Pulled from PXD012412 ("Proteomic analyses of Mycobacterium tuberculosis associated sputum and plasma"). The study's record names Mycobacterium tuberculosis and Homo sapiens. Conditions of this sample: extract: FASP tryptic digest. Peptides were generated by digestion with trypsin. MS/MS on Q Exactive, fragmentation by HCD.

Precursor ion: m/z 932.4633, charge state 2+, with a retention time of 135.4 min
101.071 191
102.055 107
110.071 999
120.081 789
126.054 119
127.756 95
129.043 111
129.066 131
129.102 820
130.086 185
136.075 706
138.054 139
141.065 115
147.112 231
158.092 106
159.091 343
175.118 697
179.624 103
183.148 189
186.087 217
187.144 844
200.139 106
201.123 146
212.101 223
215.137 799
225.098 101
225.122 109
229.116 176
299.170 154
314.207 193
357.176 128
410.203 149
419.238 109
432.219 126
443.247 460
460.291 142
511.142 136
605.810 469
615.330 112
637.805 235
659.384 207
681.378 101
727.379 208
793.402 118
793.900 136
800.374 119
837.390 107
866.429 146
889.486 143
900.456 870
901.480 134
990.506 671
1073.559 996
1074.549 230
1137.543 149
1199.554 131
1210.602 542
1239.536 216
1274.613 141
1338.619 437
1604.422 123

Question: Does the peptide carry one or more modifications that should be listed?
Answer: Yes, record oxidation on M7.

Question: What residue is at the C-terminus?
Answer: Arginine, symbol R.

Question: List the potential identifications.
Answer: TIVEFHM[+15.9949]TTEAQATIR, 99%

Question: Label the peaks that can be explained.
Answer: 175.118 [y1], 460.291 [y4], 659.384 [y6], 889.486 [y8], 990.506 [y9], 1137.543 [y10], 1274.613 [y11], 637.805 [y11 2+], 215.137 [b2], 314.207 [b3], 443.247 [b4], 727.379 [b6], 158.092 [y1-NH3], 1073.559 [y10-CH4SO], 605.810 [y11-CH4SO 2+], 187.144 [a2], 101.071 [imm. Q], 102.055 [imm. E], 110.071 [imm. H], 120.081 [imm. F]

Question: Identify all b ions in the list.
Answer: b2, b3, b4 and b6.

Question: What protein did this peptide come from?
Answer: BPI fold-containing family B member 1 (BPIFB1, Q8TDL5, Homo sapiens), residues 127 to 142.